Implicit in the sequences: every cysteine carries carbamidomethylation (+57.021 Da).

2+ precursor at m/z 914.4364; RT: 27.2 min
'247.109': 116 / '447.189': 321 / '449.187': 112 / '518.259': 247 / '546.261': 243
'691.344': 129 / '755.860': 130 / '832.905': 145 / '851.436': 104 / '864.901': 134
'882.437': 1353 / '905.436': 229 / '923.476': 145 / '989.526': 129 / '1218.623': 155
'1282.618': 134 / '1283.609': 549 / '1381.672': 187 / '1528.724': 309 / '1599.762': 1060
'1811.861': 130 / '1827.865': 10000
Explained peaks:
447.189 → b4
518.259 → y9-NH3^2
546.261 → b5
691.344 → y12^2
755.860 → y13-H2O^2
832.905 → y15-CH4SO^2
864.901 → y15^2
882.437 → prec-CH4SO^2
905.436 → prec-H2O^2
923.476 → y8
1218.623 → y11-CH4SO
1282.618 → y11
1381.672 → y12
1528.724 → y13
1599.762 → y14
1827.865 → prec
Candidate: VEAM[+15.9949]VTEEGTEITM[+15.9949]KK [fairly high, 90%]
PTMs: oxidation on M4 and oxidation on M14
Chemical formula: C75H130N18O30S2
Mass error: -3.2 ppm
Explained intensity: 93%
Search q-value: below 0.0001

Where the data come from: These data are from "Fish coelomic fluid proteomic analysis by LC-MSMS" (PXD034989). Digestion enzyme: trypsin. Tandem mass spectra were obtained on timsTOF Pro.